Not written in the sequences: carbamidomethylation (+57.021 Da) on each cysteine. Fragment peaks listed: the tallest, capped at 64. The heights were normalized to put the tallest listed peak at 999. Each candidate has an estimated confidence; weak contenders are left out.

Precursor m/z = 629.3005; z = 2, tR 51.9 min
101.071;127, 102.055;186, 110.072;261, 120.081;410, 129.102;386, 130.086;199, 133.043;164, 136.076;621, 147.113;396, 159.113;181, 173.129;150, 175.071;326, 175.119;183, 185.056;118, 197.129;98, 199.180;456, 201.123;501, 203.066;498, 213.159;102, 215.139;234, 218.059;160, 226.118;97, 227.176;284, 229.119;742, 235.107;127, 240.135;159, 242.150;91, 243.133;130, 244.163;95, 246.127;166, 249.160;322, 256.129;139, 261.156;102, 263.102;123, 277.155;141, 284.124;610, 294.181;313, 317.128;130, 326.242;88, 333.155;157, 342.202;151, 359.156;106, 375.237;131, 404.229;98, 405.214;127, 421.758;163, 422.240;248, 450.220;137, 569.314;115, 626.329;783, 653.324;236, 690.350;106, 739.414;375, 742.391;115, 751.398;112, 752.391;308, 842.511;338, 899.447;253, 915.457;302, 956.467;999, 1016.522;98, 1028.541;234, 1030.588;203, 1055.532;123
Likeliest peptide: DSVGCIGFQFK - high
Molecular formula: C56H84N14O17S
Calculated monoisotopic mass: 1256.5860 Da
Explained intensity: 47%
Cleavages seen: 9 of 10
Protein's organism: Psylliodes chrysocephalus
Residues the ladder does not order: D1-S2
Ion assignments: 101.071 [immonium Q]; 120.081 [immonium F]; 129.102 [y1-H2O]; 130.086 [y1-NH3]; 133.043 [immonium C(cam)]; 147.113 [y1]; 175.071 [a2]; 185.056 [b2-H2O]; 203.066 [b2]; 218.059 [internal GC]; 277.155 [y2-NH3]; 284.124 [b3-H2O]; 294.181 [y2]; 317.128 [internal VGC]; 333.155 [internal GFQ]; 359.156 [b4]; 404.229 [y3-H2O]; 405.214 [y3-NH3]; 422.240 [y3]; 569.314 [y4]; 626.329 [y5]; 739.414 [y6]; 899.447 [y7]; 956.467 [y8]; 1055.532 [y9]

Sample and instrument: The specimen is from Psylliodes chrysocephalus. Experimental condition: material: whole body, adult females (pool of 4). The digestion used trypsin. These are HCD spectra acquired on Q Exactive.